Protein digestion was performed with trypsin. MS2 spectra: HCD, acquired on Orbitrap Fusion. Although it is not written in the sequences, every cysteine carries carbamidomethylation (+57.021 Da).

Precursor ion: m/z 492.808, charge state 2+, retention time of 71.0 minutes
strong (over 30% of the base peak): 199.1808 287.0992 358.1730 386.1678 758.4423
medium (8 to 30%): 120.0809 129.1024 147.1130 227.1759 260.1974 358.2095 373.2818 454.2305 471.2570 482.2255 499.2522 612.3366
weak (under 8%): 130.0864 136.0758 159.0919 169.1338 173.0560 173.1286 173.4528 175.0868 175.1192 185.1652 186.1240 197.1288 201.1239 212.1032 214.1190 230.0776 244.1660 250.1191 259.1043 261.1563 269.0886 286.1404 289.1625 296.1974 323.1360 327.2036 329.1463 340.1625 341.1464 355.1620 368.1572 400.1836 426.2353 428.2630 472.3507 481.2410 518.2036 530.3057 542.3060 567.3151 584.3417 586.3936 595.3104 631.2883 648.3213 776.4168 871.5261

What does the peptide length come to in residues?
Peptide length = 9 residues.

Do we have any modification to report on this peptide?
No modifications to list.

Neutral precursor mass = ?
First m/z − 1.00728, then × 2: 983.601 Da.

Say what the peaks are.
mz,ion
147.1130,y1
260.1974,y2
373.2818,y3
472.3507,y4
586.3936,y5
758.4423,y7
871.5261,y8
227.1759,b2
612.3366,b6
129.1024,y1-H2O
130.0864,y1-NH3
595.3104,b6-NH3
199.1808,a2
584.3417,a6
286.1404,internal IGD
287.0992,internal GDN
327.2036,internal NVI
329.1463,internal DNV
386.1678,internal GDNV
400.1836,internal IGDN

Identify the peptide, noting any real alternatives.
LIGDNVILK (99%)

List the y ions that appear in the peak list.
y1, y2, y3, y4, y5, y7 and y8.

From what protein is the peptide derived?
Autotransporter domain-containing protein (HMPREF0397_1414, D5RDX9), residues 1061 to 1069.

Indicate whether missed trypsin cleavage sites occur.
No missed cleavages.